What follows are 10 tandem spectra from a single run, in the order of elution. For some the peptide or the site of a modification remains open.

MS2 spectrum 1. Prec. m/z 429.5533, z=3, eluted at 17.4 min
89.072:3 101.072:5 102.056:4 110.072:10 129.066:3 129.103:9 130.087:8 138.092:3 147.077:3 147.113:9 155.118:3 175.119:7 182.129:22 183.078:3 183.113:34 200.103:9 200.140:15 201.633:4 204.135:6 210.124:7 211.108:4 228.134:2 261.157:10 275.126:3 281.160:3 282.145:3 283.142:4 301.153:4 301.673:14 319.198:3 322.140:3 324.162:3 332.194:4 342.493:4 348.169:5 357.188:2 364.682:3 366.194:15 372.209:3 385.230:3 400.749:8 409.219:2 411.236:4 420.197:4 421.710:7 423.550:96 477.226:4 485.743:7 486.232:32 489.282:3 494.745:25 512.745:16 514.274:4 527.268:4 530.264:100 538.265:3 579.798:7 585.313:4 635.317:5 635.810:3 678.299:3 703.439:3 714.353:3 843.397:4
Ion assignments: 175.12 [y1 +R]; 201.63 [y3^2 +RA]; 301.67 [y5^2 +AE]; 366.19 [y6^2 +E]; 494.75 [y8^2 +QQ(+0.98)]; 530.26 [y9^2 +A]; 579.80 [y10^2 +V]; 228.13 [b2 +QV]; 385.23 [y3-17]; 514.27 [y4-17]; 585.31 [y5-17]; 714.35 [y6-17]; 357.19 [y6-18^2]; 843.40 [y7-17]; 421.71 [y7-18^2]; 485.74 [y8-18^2]; 486.23 [y8-17^2]; 210.12 [b2-18]; 211.11 [b2-17]; 281.16 [b3-18]; 282.15 [b3-17]; 409.22 [b4-18]; 538.27 [b5-18]; 101.07 [a1]; 200.14 [a2]; 423.55 [precursor-18^3]; 200.10 [int. AQ]; 102.06 [E immonium]
Proposed peptide: QVAQQ(+0.98)EAERAR (confidence 98%)
Bond coverage: 7 of 10
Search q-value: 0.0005

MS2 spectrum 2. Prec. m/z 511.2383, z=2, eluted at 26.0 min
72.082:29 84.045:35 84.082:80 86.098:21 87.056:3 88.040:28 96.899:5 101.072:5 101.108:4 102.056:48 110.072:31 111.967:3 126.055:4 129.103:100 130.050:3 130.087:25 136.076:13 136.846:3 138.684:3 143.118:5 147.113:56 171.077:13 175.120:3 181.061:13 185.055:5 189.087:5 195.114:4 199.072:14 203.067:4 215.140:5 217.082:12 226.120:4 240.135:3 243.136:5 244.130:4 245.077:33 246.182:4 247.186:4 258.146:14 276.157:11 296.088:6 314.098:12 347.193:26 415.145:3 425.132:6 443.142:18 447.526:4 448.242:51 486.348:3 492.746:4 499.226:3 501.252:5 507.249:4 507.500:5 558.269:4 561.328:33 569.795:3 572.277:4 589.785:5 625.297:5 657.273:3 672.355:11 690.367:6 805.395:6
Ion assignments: 147.11 [y1 +K]; 276.16 [y2 +E]; 347.19 [y3 +A]; 448.24 [y4 +T]; 561.33 [y5 +L]; 690.37 [y6 +E]; 805.40 [y7 +D]; 217.08 [b2 +ES]; 129.10 [y1-18]; 130.09 [y1-17]; 258.15 [y2-18]; 672.36 [y6-18]; 199.07 [b2-18]; 314.10 [b3-18]; 443.14 [b4-18]; 657.27 [b6-18]; 102.06 [a1]; 189.09 [a2]; 185.06 [int. SD-18]; 203.07 [int. SD]; 215.14 [int. LT]; 243.14 [int. EL]; 245.08 [int. DE]; 84.05 [E-18 immonium]; 84.08 [K-17 immonium]; 86.10 [L/I immonium]; 88.04 [D immonium]; 101.11 [K immonium]
Proposed peptide: ESDELTAEK (confidence 99%)
Bond coverage: 7 of 8
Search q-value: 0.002

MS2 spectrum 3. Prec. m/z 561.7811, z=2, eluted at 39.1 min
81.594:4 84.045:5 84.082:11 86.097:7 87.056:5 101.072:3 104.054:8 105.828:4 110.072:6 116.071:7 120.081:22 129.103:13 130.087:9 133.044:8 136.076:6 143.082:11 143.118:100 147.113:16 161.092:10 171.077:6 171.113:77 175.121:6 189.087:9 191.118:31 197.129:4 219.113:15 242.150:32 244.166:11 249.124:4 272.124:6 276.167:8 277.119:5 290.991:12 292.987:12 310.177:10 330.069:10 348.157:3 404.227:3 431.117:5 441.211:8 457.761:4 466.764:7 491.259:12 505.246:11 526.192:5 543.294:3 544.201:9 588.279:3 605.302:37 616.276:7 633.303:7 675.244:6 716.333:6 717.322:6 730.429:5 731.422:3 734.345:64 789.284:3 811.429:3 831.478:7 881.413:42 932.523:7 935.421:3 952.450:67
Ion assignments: 175.12 [y1 +R]; 276.17 [y2 +T]; 404.23 [y3 +Q]; 491.26 [y4 +S]; 605.30 [y5 +N]; 734.35 [y6 +Q(+0.98)]; 881.41 [y7 +F]; 441.21 [y7^2]; 952.45 [y8 +A]; 171.11 [b2 +AV]; 242.15 [b3 +A]; 588.28 [y5-17]; 716.33 [y6-18]; 717.32 [y6-17]; 935.42 [y8-17]; 143.12 [a2]; 191.12 [int. AF-28]; 219.11 [int. AF]; 249.12 [int. FQ(+0.98)-28]; 277.12 [int. FQ(+0.98)]; 348.16 [int. AFQ(+0.98)]; 84.05 [Q-17 immonium]; 87.06 [N immonium]; 101.07 [Q immonium]; 120.08 [F immonium]
Proposed peptide: AVAFQ(+0.98)NSQTR (confidence 99%)
Bond coverage: 8 of 9
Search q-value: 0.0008

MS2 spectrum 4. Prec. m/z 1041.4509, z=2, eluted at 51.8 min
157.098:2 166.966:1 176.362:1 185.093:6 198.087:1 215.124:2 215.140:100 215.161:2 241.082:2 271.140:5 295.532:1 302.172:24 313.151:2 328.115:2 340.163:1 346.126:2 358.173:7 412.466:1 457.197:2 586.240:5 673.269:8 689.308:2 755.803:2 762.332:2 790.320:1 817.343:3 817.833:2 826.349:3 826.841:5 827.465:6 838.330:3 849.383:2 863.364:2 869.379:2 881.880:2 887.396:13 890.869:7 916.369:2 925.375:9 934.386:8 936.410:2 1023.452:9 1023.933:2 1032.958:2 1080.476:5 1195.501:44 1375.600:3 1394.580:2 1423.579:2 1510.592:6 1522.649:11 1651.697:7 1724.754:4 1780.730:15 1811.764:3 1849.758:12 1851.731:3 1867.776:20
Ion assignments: 215.14 [y2 +PV]; 302.17 [y3 +S]; 689.31 [y6 +EEE]; 887.40 [y8 +PT]; 1811.76 [y17]; 271.14 [b3 +AAQ]; 358.17 [b4 +S]; 849.38 [b8]; 936.41 [b9 +S]; 1023.45 [b10 +S]; 1080.48 [b11 +G]; 1195.50 [b12 +D]; 1522.65 [b15 +PTE]; 1651.70 [b16 +E]; 826.35 [b16^2]; 1780.73 [b17 +E]; 890.87 [b17^2]; 1867.78 [b18 +S]; 934.39 [b18^2]; 340.16 [b4-18]; 1375.60 [b14-18]; 817.34 [b16-18^2]; 817.83 [b16-17^2]; 1849.76 [b18-18]; 925.38 [b18-18^2]; 157.10 [int. SP-28]; 185.09 [int. SP]; 313.15 [int. QSP]; 328.12 [int. EES-18]; 346.13 [int. EES]; 457.20 [int. PTEE]; 586.24 [int. PTEEE]; 673.27 [int. PTEEES]
Proposed peptide: AAQSPQ(+0.98)QHSSGDPTEEESPV (confidence 50%); else AAQSPQQ(+0.98)HSSGDPTEEESPV (confidence 45%)

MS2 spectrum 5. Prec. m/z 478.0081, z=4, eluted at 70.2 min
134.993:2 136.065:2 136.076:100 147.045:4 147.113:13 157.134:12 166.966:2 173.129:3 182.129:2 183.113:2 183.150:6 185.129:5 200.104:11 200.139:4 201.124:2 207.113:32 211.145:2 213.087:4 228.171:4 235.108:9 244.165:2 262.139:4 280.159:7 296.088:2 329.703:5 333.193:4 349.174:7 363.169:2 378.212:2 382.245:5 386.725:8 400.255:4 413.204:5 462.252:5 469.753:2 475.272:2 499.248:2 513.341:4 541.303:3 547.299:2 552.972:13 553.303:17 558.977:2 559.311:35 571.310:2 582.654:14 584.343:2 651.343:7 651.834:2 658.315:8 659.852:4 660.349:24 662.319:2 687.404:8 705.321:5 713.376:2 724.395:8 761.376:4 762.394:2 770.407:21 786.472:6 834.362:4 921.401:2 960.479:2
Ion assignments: 147.11 [y1 +K]; 262.14 [y2 +N(+0.98)]; 349.17 [y3 +S]; 462.25 [y4 +L]; 559.31 [y5 +P]; 280.16 [y5^2]; 687.40 [y6 +K]; 786.47 [y7 +V]; 475.27 [y8^2 +Y]; 660.35 [y12^2]; 558.98 [y15^3 +QVK]; 582.65 [y16^3 +A]; 235.11 [b2 +YA]; 363.17 [b3 +Q]; 960.48 [b9]; 724.40 [b13^2]; 541.30 [y5-18]; 651.34 [y12-18^2]; 651.83 [y12-17^2]; 207.11 [a2]; 173.13 [int. LS-28]; 183.11 [int. LS-18]; 183.15 [int. PL-28]; 200.10 [int. AQ]; 201.12 [int. LS]; 211.15 [int. PL]; 213.09 [int. PD]; 228.17 [int. VK]; 413.20 [int. PLSN(+0.98)]; 136.08 [Y immonium]
Proposed peptide: YAQVKPDGTYVKPLSN(+0.98)K (confidence 99%)
Bond coverage: 12 of 16
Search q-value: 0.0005

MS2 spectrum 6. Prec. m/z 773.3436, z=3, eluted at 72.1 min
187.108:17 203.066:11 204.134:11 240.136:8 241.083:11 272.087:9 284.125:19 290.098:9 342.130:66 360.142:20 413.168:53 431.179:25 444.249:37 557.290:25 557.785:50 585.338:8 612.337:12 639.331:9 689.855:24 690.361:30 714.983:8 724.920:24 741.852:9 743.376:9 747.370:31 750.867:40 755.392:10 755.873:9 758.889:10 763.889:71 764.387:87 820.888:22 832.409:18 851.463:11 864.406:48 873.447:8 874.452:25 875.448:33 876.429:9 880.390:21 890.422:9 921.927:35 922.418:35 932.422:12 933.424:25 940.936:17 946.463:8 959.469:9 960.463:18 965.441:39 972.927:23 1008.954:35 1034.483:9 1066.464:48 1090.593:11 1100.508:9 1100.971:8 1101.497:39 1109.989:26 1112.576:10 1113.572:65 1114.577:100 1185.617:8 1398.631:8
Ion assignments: 204.13 [y2 +GK]; 240.14 [y5^2 +GAF]; 639.33 [y14^2]; 689.86 [y15^2 +T]; 747.37 [y16^2 +D]; 820.89 [y17^2 +M(+15.99)]; 864.41 [y18^2 +S]; 921.93 [y19^2 +D]; 965.44 [y20^2 +S]; 1008.95 [y21^2 +S]; 1066.46 [y22^2 +D]; 1109.99 [y23^2 +S]; 187.11 [b2 +VS]; 874.45 [y9-18]; 875.45 [y9-17]; 832.41 [y18-64^2]; 1100.97 [y23-18^2]; 284.13 [b3-18]; 272.09 [int. SDS-18]; 290.10 [int. SDS]; 690.36 [y15^2 isotope]
Proposed peptide: VSDSSDSM(+15.99)DTGAGSIREAGGAFGK (confidence 99%)
Bond coverage: 12 of 23
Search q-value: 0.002

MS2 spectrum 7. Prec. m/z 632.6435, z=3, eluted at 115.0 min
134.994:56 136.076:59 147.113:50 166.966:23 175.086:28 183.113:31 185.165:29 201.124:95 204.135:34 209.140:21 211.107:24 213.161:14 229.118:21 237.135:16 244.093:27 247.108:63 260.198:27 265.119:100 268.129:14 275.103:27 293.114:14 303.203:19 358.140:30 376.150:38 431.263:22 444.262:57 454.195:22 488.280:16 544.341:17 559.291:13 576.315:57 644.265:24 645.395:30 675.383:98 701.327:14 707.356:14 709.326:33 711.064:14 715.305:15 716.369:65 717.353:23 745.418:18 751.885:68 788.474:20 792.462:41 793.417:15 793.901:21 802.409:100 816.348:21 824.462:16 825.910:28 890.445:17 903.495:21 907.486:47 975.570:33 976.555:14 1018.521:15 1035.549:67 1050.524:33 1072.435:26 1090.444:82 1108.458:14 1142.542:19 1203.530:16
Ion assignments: 147.11 [y1 +K]; 260.20 [y2 +L]; 576.32 [y4 +NW(+15.99)]; 675.38 [y5 +V]; 788.47 [y6 +I]; 903.50 [y7 +D]; 1018.52 [y8 +D]; 716.37 [y12^2]; 751.89 [y13^2 +A]; 802.41 [y14^2 +T]; 293.11 [b2 +EY]; 1108.46 [b10]; 444.26 [y3-18]; 559.29 [y4-17]; 707.36 [y12-18^2]; 793.90 [y14-17^2]; 275.10 [b2-18]; 376.15 [b3-18]; 1090.44 [b10-18]; 1203.53 [b11-18]; 265.12 [a2]; 185.17 [int. IV-28]; 201.12 [int. DI-28]; 213.16 [int. IV]; 229.12 [int. DI]; 136.08 [Y immonium]
Proposed peptide: EYTAGREADDIVNW(+15.99)LK (confidence 75%); else other (confidence 25%)

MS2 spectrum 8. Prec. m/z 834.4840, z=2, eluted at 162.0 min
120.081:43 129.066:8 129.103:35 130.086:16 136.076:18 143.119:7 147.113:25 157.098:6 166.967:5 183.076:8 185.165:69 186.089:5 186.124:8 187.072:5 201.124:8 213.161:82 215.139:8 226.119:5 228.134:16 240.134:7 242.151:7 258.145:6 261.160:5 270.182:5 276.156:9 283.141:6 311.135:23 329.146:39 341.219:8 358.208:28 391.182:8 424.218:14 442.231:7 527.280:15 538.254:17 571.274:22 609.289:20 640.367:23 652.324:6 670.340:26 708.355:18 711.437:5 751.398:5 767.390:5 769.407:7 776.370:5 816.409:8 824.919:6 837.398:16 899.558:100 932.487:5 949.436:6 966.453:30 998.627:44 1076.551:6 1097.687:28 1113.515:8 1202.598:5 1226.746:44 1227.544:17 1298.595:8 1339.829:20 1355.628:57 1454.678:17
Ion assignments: 147.11 [y1 +K]; 899.56 [y9]; 998.63 [y10 +V]; 1097.69 [y11 +V]; 1226.75 [y12 +E]; 1339.83 [y13 +I]; 329.15 [b3 +Q(+0.98)AQ]; 442.23 [b4 +I]; 571.27 [b5 +E]; 670.34 [b6 +V]; 769.41 [b7 +V]; 129.10 [y1-18]; 130.09 [y1-17]; 183.08 [b2-18]; 311.14 [b3-18]; 424.22 [b4-18]; 652.32 [b6-18]; 751.40 [b7-18]; 527.28 [int. PSASAL]
Proposed peptide: Q(+0.98)AQIEVVPSASALIIK (confidence 85%); else QAQ(+0.98)IEVVPSASALIIK (confidence 5%)
Bond coverage: 6 of 15

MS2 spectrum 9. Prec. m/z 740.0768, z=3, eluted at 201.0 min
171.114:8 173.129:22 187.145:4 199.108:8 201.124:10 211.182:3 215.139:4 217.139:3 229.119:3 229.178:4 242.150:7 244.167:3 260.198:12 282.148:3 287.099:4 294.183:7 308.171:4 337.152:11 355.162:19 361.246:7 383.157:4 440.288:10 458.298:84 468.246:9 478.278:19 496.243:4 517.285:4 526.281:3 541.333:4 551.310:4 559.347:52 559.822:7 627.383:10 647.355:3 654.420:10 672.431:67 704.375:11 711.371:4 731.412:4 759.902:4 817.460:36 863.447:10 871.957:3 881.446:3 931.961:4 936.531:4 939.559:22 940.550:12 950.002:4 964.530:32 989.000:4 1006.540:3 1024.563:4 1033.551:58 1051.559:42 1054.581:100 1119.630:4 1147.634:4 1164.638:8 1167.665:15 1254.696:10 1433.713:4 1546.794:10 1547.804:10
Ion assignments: 260.20 [y2 +LK]; 361.25 [y3 +T]; 458.30 [y4 +P]; 559.35 [y5 +T]; 672.43 [y6 +L]; 939.56 [y9 +N(-17.03)GL]; 1054.58 [y10 +D]; 1167.67 [y11 +I]; 1254.70 [y12 +S]; 1024.56 [y19^2]; 171.11 [b2 +GI]; 242.15 [b3 +A]; 478.28 [b5 +VH]; 704.38 [b7 +PE]; 817.46 [b8 +L]; 964.53 [b9 +F]; 1051.56 [b10 +S]; 526.28 [b10^2]; 1164.64 [b11 +I]; 1433.71 [b14 +DN(-17.03)G]; 1546.79 [b15 +L]; 440.29 [y4-18]; 541.33 [y5-18]; 654.42 [y6-18]; 1033.55 [b10-18]; 871.96 [b17-18^2]; 936.53 [a9]; 173.13 [int. SI-28]; 187.15 [int. LT-28]; 199.11 [int. TP]; 201.12 [int. SI]; 215.14 [int. LT]; 229.12 [int. ID]; 308.17 [int. AVH]; 383.16 [int. IDN(-17.03)G]; 1547.80 [b15 isotope]
Proposed peptide: GIAVHPELFSIDN(-17.03)GLLTPTLK (confidence 70%); else other (confidence 30%)

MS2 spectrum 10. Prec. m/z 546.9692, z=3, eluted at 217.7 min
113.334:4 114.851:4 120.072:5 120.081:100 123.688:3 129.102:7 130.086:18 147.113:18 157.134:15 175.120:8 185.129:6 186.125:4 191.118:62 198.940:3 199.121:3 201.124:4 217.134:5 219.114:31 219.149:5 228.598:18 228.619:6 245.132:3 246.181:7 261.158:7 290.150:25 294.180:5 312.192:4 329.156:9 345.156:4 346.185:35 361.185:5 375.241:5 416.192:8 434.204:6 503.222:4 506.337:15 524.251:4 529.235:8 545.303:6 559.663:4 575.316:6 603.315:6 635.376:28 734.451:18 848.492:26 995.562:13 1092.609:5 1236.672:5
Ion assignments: 147.11 [y1 +K]; 246.18 [y2 +V]; 506.34 [y4 +FL]; 635.38 [y5 +Q(+0.98)]; 734.45 [y6 +V]; 848.49 [y7 +N]; 995.56 [y8 +F]; 1092.61 [y9 +P]; 575.32 [y10^2 +G]; 1236.67 [y11 +S]; 219.11 [b2 +AF]; 290.15 [b3 +A]; 129.10 [y1-18]; 130.09 [y1-17]; 191.12 [a2]; 157.13 [int. AI-28]; 185.13 [int. AI]; 201.12 [int. IS]; 261.16 [int. FL]; 361.19 [int. FNV]; 416.19 [int. GPFN]; 120.08 [F immonium]
Proposed peptide: AFAISGPFNVQ(+0.98)FLVK (confidence 99%)
Bond coverage: 12 of 14
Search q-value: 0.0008

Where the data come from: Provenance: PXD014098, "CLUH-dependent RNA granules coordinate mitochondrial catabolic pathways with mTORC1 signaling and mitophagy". The biological material was derived from Mus musculus. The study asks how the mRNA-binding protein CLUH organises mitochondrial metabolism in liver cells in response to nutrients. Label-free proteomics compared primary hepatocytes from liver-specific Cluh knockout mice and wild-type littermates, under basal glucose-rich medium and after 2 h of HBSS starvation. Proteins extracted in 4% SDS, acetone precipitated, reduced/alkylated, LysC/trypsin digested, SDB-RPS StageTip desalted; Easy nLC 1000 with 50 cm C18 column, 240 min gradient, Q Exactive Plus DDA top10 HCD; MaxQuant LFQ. Experimental condition: material: primary hepatocytes; genotype: liver-specific Cluh knockout. Protein digestion was performed with trypsin. Ion dissociation was performed by HCD.